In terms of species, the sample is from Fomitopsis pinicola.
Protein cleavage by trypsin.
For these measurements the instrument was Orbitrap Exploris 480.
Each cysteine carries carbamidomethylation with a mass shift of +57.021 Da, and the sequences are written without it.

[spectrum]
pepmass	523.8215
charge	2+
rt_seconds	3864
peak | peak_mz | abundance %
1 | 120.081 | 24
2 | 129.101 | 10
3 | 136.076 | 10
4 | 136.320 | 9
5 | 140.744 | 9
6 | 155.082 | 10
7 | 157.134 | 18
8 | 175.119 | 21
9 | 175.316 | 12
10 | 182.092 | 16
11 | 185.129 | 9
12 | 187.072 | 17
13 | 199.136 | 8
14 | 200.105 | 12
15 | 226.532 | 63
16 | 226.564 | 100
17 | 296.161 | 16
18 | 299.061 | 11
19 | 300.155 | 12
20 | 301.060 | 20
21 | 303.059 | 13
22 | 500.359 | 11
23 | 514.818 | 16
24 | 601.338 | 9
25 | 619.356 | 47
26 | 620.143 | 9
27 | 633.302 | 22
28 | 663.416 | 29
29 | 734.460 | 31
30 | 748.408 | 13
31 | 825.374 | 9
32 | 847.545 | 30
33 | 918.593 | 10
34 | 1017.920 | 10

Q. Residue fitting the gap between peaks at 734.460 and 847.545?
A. The match is leucine or isoleucine (L/I): gap 113.085, residue mass 113.084.

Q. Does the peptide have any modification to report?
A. No, none to report.

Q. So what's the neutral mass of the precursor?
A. By the relation M = (m/z − 1.00728) × 2, M is 1045.628 Da.

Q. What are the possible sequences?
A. QALAYILVR
Confidence: secure
Runners-up: none close

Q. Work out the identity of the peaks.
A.
- immonium Y, 136.076
- y(1)+, 175.119
- b(2)-H2O+, 182.092
- b(2)+, 200.105
- b(3)-NH3+, 296.161
- y(4)+, 500.359
- p-H2O++, 514.818
- y(5)+, 663.416
- y(6)+, 734.460
- y(7)+, 847.545
- y(8)+, 918.593

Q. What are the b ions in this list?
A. b2.

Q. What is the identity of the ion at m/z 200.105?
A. The signal at m/z 200.105 is annotated b(2)+: the first 2 residues (QA), charge 1+.

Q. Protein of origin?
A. UspA domain-containing protein (DAEQUDRAFT_721194, A0A165TP94, Daedalea quercina), residues 370 to 378 (shared; other genes: 1).

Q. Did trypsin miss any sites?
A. Count: 0.